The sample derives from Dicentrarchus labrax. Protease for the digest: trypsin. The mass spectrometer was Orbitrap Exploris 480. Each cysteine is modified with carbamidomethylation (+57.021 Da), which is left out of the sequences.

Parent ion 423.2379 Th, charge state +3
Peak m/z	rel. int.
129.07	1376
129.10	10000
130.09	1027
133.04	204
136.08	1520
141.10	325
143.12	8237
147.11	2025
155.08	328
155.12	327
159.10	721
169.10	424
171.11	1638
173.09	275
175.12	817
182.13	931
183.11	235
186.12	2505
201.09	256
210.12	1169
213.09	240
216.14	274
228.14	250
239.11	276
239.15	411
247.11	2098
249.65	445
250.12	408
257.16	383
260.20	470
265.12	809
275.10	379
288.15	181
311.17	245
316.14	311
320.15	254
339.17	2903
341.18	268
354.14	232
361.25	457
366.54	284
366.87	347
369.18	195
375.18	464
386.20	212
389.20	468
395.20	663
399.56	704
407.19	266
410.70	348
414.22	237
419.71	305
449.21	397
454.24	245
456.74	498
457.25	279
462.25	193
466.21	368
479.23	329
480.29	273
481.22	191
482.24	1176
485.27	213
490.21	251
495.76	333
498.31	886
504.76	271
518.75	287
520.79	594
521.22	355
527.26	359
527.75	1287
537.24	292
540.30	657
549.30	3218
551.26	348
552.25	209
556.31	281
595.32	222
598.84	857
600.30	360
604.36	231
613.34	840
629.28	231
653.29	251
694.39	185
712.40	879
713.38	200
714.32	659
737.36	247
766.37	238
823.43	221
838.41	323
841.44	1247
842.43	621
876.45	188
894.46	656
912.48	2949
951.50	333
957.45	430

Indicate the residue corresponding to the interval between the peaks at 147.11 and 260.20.
Subtraction gives 113.09, which matches the residue mass of leucine or isoleucine (L/I) (113.08).

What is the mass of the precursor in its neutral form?
First m/z − 1.00728, then × 3: 1266.692 Da.

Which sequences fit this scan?
1. AVGKAEVDHTLK [99%]

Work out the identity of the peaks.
[(147.11, "y1"), (260.20, "y2"), (361.25, "y3"), (498.31, "y4"), (249.65, "y4^2+"), (613.34, "y5"), (712.40, "y6"), (841.44, "y7"), (912.48, "y8"), (456.74, "y8^2+"), (520.79, "y9^2+"), (549.30, "y10^2+"), (366.54, "y10^3+"), (598.84, "y11^2+"), (399.56, "y11^3+"), (171.11, "b2"), (228.14, "b3"), (556.31, "b6"), (454.24, "b9^2+"), (504.76, "b10^2+"), (129.10, "y1-18"), (130.09, "y1-17"), (480.29, "y4-18"), (595.32, "y5-18"), (694.39, "y6-18"), (823.43, "y7-18"), (894.46, "y8-18"), (540.30, "y10-18^2+"), (210.12, "b3-18"), (495.76, "b10-18^2+"), (143.12, "a2"), (173.09, "internal AE-28"), (186.12, "internal GK"), (201.09, "internal AE"), (239.11, "internal HT"), (257.16, "internal GKA"), (354.14, "internal DHT"), (386.20, "internal GKAE"), (366.87, "y10^3+ isotope")]